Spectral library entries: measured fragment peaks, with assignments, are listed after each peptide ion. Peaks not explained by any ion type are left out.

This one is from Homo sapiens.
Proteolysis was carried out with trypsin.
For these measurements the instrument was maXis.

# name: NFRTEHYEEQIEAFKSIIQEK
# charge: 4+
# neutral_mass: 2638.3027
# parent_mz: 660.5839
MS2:
[539.248,28] = b8++,
[630.378,30] = y5,
[648.309,73] = b5,
[717.415,295] = y6,
[781.927,47] = y13++,
[785.370,141] = b6,
[788.866,37] = b12++,
[845.501,63] = y7,
[846.445,53] = y14++,
[1206.523,126] = b9,
[1320.160,75] = precursor++,
[1334.568,263] = b10,
[1991.921,64] = b16-H2O,
[2639.306,1000] = precursor
Estimated confidence: 99%

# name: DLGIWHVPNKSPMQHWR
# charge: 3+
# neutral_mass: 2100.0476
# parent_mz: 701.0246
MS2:
[286.141,32] = b3,
[371.228,29] = a4,
[399.223,38] = b4,
[423.211,45] = int. WHV,
[494.251,25] = int. GIWH,
[585.301,38] = b5,
[626.316,41] = y4,
[640.820,103] = y10++,
[722.362,50] = b6,
[821.434,80] = b7,
[854.411,303] = y6,
[941.445,154] = y7,
[1032.529,25] = b9,
[1143.604,32] = b10-NH3,
[1229.634,47] = b11-H2O,
[1280.632,101] = y10,
[1379.705,108] = y11,
[1516.770,121] = y12,
[1702.834,229] = y13,
[1815.925,25] = y14,
[1872.943,309] = y15,
[1986.030,97] = y16,
[2101.060,1000] = precursor
Estimated confidence: 99%

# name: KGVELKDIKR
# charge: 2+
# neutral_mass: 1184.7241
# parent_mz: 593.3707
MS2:
[414.234,12] = b4,
[416.296,16] = y3,
[500.814,17] = y8++,
[527.318,17] = b5,
[531.325,32] = y4,
[584.370,28] = precursor-H2O++,
[659.420,40] = y5,
[770.443,16] = b7,
[772.514,36] = y6,
[901.548,16] = y7,
[1039.630,20] = y9-H2O,
[1040.611,12] = y9-NH3,
[1057.639,139] = y9,
[1185.736,1000] = precursor
Estimated confidence: 99%

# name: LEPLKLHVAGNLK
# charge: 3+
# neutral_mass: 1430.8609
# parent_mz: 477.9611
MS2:
[397.253,109] = y11+++,
[452.325,211] = int. PLKL,
[492.329,95] = int. LKLH,
[502.298,415] = y5,
[601.370,152] = y6,
[738.427,818] = y7,
[851.513,228] = y8,
[979.603,694] = y9,
[1092.683,91] = y10,
[1189.738,1000] = y11
Estimated confidence: 99%